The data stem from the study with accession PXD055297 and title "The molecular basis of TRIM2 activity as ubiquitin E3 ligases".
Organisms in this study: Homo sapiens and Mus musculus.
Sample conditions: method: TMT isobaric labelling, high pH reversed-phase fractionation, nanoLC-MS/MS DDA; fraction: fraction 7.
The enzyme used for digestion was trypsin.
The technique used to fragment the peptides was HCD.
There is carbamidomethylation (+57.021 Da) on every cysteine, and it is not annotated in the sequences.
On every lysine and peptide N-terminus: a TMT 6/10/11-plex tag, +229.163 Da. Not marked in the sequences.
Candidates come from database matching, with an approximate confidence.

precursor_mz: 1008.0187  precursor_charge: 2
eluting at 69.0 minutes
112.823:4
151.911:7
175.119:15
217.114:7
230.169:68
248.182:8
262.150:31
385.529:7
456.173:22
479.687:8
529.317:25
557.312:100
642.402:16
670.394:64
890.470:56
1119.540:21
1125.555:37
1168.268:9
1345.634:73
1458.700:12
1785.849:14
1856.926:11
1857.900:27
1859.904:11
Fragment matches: 175.119 is y1; 230.169 is intact tag; 262.150 is y2; 456.173 is PEND internal; 529.317 is a3; 557.312 is b3; 642.402 is a4; 670.394 is b4; 890.470 is y7; 1119.540 is y9; 1125.555 is b8; 1345.634 is y11
Best hit: PTEIPENDILLCESR
ID confidence: strong, 90%
Formula: C83[13C]4H144N21[15N]O30S; Calculated monoisotopic mass: 2014.0244 Da; Precursor error: -0.8 ppm; Matched intensity: 81%; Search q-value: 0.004; Observed mass: 2014.023 Da